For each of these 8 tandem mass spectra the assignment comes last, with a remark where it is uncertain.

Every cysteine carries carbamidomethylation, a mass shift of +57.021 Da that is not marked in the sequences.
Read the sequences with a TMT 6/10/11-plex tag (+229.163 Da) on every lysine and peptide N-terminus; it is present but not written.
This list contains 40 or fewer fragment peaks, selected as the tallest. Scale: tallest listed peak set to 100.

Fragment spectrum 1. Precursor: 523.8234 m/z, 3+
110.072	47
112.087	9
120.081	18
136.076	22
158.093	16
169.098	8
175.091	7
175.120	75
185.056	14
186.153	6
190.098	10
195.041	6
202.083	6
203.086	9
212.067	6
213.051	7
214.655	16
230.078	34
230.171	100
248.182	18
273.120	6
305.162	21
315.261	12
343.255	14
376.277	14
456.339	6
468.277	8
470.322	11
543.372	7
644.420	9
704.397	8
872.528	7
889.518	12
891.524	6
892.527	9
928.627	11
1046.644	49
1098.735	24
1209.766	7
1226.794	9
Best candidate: no confident match

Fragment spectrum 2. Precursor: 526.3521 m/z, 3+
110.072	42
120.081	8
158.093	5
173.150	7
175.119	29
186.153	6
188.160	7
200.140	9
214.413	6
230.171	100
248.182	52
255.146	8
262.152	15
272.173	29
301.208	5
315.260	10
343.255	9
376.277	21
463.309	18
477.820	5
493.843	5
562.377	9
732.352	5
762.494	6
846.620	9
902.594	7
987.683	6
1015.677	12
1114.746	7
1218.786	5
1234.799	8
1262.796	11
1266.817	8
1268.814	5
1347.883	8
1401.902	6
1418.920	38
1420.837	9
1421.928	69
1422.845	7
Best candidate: ILMAKSVK, probability 25%; or anything else, probability 75%
Peak annotations:
m/z 230.171: whole tag
m/z 315.260: a1
m/z 343.255: b1
m/z 376.277: y1
m/z 562.377: y3
m/z 987.683: a5
m/z 1015.677: b5
m/z 1234.799: y7

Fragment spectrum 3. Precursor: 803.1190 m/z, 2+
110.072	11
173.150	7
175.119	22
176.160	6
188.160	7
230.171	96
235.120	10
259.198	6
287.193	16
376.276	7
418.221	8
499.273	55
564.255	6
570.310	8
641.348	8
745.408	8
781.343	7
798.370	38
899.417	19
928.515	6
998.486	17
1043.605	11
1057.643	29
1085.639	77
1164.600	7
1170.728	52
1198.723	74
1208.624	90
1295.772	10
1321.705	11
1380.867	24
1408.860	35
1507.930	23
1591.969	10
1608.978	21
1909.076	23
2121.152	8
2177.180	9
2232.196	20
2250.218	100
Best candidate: no peptide assigned

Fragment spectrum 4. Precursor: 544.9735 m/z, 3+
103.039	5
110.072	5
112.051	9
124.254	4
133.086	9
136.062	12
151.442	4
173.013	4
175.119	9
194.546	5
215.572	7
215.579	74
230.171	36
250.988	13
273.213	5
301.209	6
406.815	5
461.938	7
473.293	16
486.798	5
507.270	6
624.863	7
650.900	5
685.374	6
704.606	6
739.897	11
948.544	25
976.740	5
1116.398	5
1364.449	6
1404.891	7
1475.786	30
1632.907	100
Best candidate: ATAPDQKSSGGR, probability 80%; or anything else, probability 20%
Peak annotations:
m/z 175.119: y1
m/z 230.171: whole tag
m/z 273.213: a1
m/z 301.209: b1
m/z 473.293: b3
m/z 685.374: b5
m/z 948.544: y7
m/z 1632.907: parent

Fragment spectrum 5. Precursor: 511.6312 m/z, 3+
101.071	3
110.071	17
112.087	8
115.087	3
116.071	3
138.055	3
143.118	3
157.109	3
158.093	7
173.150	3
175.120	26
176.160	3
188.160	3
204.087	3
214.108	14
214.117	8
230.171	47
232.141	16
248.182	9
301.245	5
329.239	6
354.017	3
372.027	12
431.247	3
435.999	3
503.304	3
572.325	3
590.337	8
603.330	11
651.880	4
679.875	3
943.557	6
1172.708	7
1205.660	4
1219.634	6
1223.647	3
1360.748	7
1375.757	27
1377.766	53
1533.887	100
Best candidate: VSSSPQKEGR, probability 95%
Modified residues: only the fixed ones
Theoretical neutral mass: 1531.8724 Da
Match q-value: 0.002
Protein: Retinoic acid-induced protein 1 (RAI1, Q7Z5J4)
Order not shown by the fragments: P5-K7
Peak annotations:
m/z 101.071: Q immonium
m/z 112.087: R-17 immonium
m/z 157.109: y1-18
m/z 158.093: y1-17
m/z 175.120: y1
m/z 230.171: whole tag
m/z 232.141: y2
m/z 301.245: a1
m/z 329.239: b1
m/z 503.304: b3
m/z 572.325: b4-18
m/z 590.337: b4
m/z 943.557: y6
m/z 1172.708: b7

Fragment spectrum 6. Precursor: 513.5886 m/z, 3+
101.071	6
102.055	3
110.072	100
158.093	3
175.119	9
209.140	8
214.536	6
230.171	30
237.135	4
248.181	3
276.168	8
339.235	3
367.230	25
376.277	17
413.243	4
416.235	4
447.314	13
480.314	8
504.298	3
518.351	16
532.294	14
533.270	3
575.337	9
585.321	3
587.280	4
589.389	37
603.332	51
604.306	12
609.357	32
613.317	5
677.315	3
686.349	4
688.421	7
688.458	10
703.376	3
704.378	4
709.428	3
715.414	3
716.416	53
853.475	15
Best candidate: unknown

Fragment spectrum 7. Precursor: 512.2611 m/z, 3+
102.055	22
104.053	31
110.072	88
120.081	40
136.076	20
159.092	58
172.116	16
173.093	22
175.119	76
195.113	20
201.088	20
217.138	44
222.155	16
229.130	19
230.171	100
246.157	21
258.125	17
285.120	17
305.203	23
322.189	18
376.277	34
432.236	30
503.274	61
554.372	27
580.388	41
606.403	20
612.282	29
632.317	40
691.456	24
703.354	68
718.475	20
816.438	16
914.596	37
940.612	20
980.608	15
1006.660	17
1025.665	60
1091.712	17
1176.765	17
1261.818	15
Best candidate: not identified

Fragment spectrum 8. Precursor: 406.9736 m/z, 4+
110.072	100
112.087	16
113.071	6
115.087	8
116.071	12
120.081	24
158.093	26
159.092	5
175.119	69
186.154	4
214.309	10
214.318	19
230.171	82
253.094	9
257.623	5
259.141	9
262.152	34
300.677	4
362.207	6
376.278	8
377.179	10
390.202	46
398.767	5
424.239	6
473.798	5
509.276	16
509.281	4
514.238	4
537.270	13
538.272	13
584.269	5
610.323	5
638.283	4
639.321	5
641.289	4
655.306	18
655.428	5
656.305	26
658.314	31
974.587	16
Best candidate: WSGGKHHDSR, probability 85%; or anything else, probability 15%
Modified residues: only the fixed ones
Theoretical neutral mass: 1623.8636 Da
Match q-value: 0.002
Protein: Procollagen-lysine,2-oxoglutarate 5-dioxygenase 2 (PLOD2, O00469)
Order not shown by the fragments: W1-K5
Peak annotations:
m/z 110.072: H immonium
m/z 112.087: R-17 immonium
m/z 158.093: y1-17
m/z 159.092: W immonium
m/z 175.119: y1
m/z 230.171: whole tag
m/z 257.623: y4^2+
m/z 262.152: y2
m/z 377.179: y3
m/z 514.238: y4
m/z 974.587: b5

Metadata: The sample was obtained from Homo sapiens. Protein digestion was performed with trypsin. These spectra were measured on Q Exactive HF-X. The peak lists were processed by MaxQuant, which moves fragments of known charge to their 1+ m/z.